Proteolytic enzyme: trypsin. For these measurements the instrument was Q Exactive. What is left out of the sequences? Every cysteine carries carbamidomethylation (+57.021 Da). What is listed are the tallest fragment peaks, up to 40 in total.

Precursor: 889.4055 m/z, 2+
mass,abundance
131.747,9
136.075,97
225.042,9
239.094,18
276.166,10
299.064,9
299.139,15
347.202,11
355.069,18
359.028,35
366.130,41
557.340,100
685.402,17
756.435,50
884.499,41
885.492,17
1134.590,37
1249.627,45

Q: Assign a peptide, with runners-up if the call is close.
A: SDYYDSYQAQPLATR
Confidence: 99%
Not ruled out: -

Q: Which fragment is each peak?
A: 276.17 y2; 347.20 y3; 557.34 y5; 685.40 y6; 756.44 y7; 884.50 y8; 1134.59 y10; 1249.63 y11; 366.13 b3; 136.08 Imm-Y